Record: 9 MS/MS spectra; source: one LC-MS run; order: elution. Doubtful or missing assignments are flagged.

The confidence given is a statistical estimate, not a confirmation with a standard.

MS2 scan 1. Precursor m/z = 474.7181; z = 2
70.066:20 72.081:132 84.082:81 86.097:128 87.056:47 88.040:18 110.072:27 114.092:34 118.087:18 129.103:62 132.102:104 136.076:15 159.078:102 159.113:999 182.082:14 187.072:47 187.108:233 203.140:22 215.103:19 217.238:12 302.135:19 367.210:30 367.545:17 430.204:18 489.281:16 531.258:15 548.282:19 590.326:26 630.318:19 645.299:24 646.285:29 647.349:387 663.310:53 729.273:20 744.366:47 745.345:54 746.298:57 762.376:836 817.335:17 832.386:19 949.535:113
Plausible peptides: {"DADKDSNAL": 0.65}
Ions assigned: 84.08 (immonium K-NH3), 86.10 (immonium L/I), 87.06 (immonium N), 88.04 (a1), 114.09 (y1-H2O), 132.10 (y1), 159.08 (a2), 187.07 (b2), 203.14 (y2), 630.32 (y6-NH3), 729.27 (b7-NH3), 745.35 (y7-NH3), 746.30 (b7), 817.34 (b8)

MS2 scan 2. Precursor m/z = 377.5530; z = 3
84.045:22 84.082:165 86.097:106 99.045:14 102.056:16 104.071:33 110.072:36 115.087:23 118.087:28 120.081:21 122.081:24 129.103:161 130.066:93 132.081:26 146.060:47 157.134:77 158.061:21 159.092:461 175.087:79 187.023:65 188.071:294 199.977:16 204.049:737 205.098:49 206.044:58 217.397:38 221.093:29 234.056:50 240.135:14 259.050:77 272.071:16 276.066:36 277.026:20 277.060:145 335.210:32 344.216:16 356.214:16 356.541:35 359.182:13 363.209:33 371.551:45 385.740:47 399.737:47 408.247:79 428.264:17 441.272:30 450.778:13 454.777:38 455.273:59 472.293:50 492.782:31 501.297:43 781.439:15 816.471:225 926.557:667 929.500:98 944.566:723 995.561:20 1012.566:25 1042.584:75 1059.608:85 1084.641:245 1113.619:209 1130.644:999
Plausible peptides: not identified

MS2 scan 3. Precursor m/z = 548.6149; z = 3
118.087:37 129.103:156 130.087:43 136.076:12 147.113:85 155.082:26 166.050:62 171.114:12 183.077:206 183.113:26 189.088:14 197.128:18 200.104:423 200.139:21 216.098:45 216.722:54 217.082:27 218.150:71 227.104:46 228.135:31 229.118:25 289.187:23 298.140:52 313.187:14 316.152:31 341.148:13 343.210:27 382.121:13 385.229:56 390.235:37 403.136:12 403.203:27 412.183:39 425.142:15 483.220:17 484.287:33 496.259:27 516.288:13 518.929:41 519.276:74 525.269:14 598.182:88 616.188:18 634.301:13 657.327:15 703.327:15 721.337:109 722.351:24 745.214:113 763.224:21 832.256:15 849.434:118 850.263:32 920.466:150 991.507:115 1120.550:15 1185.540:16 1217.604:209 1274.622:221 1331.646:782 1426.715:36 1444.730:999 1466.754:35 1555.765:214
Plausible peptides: {"AQLGGPEAAKSDETAAK": 0.99}
Theoretical neutral mass: 1642.8162 Da
Share of listed intensity explained: 81%
Taxon: Homo sapiens
Ions assigned: 129.10 (y1-H2O), 130.09 (y1-NH3), 147.11 (y1), 155.08 (internal GP), 171.11 (internal LG), 183.08 (b2-NH3), 200.10 (b2), 200.14 (y2-H2O), 218.15 (y2), 227.10 (internal PE), 228.14 (internal LGG), 289.19 (y3), 298.14 (internal PEA), 313.19 (b3), 341.15 (internal GGPE), 390.24 (y4), 496.26 (y10 2+), 519.28 (y5), 634.30 (y6), 657.33 (y14-H2O 2+), 703.33 (y7-H2O), 721.34 (y7), 849.43 (y8), 920.47 (y9), 991.51 (y10), 1120.55 (y11), 1217.60 (y12), 1274.62 (y13), 1331.65 (y14), 1426.72 (y15-H2O), 1444.73 (y15), 1555.77 (y16-NH3)

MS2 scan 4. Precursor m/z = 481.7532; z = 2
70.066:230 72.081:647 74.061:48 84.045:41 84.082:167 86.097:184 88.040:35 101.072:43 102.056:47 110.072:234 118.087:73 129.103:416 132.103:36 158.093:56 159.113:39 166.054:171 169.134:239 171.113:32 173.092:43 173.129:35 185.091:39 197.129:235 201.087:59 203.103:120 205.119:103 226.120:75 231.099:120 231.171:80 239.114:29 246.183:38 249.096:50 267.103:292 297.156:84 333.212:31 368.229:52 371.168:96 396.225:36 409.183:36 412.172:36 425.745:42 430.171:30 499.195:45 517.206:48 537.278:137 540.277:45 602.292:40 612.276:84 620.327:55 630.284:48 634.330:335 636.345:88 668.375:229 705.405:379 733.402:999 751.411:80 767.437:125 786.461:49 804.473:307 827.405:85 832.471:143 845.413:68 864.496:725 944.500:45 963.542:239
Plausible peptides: {"HEYSIKSV": 0.90}
Theoretical neutral mass: 961.4869 Da
Share of listed intensity explained: 23%
Taxon: Homo sapiens
Ions assigned: 72.08 (immonium V), 84.05 (immonium E-H2O), 84.08 (immonium K-NH3), 86.10 (immonium L/I), 102.06 (immonium E), 110.07 (immonium H), 118.09 (y1), 205.12 (y2), 239.11 (a2), 249.10 (b2-H2O), 333.21 (y3), 430.17 (b3), 499.20 (b4-H2O), 517.21 (b4), 602.29 (a5), 612.28 (b5-H2O), 630.28 (b5), 827.41 (b7-H2O), 845.41 (b7)
Looks chimeric with: VPVKGDHVI [z=2] - 132.10 (y1), 197.13 (b2), 231.17 (y2), 368.23 (y3), 540.28 (y5), 668.38 (y6), 733.40 (b7), 767.44 (y7), 832.47 (b8), 864.50 (y8)

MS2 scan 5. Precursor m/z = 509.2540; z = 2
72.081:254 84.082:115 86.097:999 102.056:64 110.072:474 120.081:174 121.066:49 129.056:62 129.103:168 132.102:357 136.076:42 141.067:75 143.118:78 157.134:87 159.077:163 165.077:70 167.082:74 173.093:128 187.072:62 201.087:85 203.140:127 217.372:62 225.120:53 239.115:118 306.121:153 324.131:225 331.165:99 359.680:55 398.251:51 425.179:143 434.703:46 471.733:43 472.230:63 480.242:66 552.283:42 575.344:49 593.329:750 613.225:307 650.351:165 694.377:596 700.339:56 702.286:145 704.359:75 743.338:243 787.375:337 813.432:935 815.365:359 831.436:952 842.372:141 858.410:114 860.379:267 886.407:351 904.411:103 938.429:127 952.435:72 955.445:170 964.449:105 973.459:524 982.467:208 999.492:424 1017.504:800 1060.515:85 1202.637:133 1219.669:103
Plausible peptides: none found

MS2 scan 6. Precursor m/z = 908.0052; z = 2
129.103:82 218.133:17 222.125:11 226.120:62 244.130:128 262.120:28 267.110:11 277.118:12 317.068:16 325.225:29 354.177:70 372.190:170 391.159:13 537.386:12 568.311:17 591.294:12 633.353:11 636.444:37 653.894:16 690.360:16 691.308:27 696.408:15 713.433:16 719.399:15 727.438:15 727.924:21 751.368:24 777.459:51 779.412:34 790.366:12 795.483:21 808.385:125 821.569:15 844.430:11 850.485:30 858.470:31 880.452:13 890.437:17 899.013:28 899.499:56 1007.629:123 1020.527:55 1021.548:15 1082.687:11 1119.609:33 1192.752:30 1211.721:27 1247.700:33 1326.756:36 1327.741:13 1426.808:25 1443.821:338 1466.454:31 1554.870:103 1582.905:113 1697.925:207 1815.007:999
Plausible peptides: {"DKQPVKVLVGKNFEDV": 0.99}
Theoretical neutral mass: 1813.9938 Da
Share of listed intensity explained: 86%
Taxon: Homo sapiens
Ions assigned: 226.12 (b2-H2O), 244.13 (b2), 262.12 (internal NF), 277.12 (internal FE), 325.23 (internal PVK), 354.18 (b3-H2O), 372.19 (b3), 391.16 (internal NFE), 568.31 (b5), 636.44 (internal PVKVLV), 653.89 (b12 2+), 696.41 (b6), 727.44 (b13 2+), 751.37 (y6), 777.46 (b7-H2O), 790.37 (y7-H2O), 795.48 (b7), 808.39 (y7), 850.49 (y15 2+), 890.44 (y8-NH3), 899.01 (prec-H2O 2+), 899.50 (prec-NH3 2+), 1007.63 (b9), 1020.53 (y9), 1119.61 (y10), 1192.75 (b11), 1247.70 (y11), 1426.81 (y13-NH3), 1443.82 (y13), 1554.87 (y14-NH3), 1582.91 (b14), 1697.93 (b15), 1815.01 (prec)

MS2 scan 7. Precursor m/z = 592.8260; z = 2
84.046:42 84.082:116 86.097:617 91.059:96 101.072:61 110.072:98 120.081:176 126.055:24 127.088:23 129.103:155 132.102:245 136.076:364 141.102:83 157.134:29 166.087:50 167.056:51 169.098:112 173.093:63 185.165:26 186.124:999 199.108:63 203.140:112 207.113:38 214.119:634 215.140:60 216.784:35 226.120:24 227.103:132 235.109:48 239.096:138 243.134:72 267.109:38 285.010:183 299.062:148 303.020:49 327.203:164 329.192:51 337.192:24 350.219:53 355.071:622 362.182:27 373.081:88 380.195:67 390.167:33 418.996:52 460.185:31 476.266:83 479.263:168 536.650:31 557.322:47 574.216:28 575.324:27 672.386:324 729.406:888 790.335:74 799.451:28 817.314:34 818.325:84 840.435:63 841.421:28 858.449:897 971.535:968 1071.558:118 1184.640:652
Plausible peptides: {"NVIEGPVFRPG": 0.99}
Theoretical neutral mass: 1183.6350 Da
Share of listed intensity explained: 62%
Taxon: Homo sapiens
Ions assigned: 84.05 (immonium E-H2O), 86.10 (immonium L/I), 120.08 (immonium F), 173.09 (y2), 186.12 (a2), 214.12 (b2), 215.14 (internal IE-CO), 243.13 (internal IE), 327.20 (b3), 329.19 (y3), 476.27 (y4), 672.39 (y6), 729.41 (y7), 840.44 (y8-H2O), 841.42 (y8-NH3), 858.45 (y8), 971.54 (y9), 1184.64 (prec)

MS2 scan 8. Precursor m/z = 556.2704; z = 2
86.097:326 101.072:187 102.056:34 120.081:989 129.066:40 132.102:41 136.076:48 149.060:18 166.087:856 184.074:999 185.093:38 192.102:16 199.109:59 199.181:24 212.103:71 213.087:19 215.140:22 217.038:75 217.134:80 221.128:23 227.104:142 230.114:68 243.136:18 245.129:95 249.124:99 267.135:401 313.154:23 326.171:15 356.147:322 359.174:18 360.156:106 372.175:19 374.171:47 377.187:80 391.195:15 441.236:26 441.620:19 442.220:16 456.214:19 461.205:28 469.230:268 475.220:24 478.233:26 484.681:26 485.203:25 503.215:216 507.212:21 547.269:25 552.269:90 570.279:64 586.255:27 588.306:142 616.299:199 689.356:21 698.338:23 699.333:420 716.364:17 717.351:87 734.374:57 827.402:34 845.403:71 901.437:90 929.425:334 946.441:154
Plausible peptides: {"FPEELTQTF": 0.98}
Theoretical neutral mass: 1110.5233 Da
Share of listed intensity explained: 74%
Taxon: Homo sapiens
Ions assigned: 86.10 (immonium L/I), 101.07 (immonium Q), 102.06 (immonium E), 120.08 (immonium F), 166.09 (y1), 199.11 (internal PE-CO), 212.10 (internal TQ-H2O), 215.14 (internal LT), 217.13 (a2), 227.10 (internal PE), 230.11 (internal TQ), 243.14 (internal EL), 245.13 (b2), 249.12 (y2-H2O), 267.14 (y2), 356.15 (internal PEE), 372.18 (internal EEL), 374.17 (b3), 377.19 (y3-H2O), 469.23 (internal PEEL), 475.22 (a4), 478.23 (y4-H2O), 485.20 (b4-H2O), 503.22 (b4), 547.27 (prec-H2O 2+), 570.28 (internal PEELT), 588.31 (a5), 616.30 (b5), 689.36 (a6), 698.34 (internal PEELTQ), 699.33 (b6-H2O), 717.35 (b6), 827.40 (b7-H2O), 845.40 (b7), 929.43 (b8-NH3)

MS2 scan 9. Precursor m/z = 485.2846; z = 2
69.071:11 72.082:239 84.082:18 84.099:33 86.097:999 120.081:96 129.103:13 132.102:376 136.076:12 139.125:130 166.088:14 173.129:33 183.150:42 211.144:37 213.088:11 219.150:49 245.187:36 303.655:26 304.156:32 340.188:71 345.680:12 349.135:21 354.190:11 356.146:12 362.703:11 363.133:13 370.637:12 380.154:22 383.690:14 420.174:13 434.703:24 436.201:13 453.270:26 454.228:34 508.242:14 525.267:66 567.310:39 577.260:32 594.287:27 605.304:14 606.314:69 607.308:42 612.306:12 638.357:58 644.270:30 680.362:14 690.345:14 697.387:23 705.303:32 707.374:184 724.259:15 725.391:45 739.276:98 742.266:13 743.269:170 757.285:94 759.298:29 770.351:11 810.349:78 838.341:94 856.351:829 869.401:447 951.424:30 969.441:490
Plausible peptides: {"LPLENASIL": 0.90}
Theoretical neutral mass: 968.5542 Da
Share of listed intensity explained: 36%
Taxon: Homo sapiens
Ions assigned: 86.10 (immonium L/I), 132.10 (y1), 183.15 (a2), 211.14 (b2), 245.19 (y2), 340.19 (internal PLE), 453.27 (b4), 454.23 (internal PLEN), 525.27 (internal PLENA), 567.31 (b5), 638.36 (b6), 697.39 (a7), 707.37 (b7-H2O), 725.39 (b7)

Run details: The sample is from Homo sapiens. The sample: extract: MHC class I immunoprecipitated peptides. Take into account that no protease digestion was applied to these peptides. Spectrometer: orbitrap.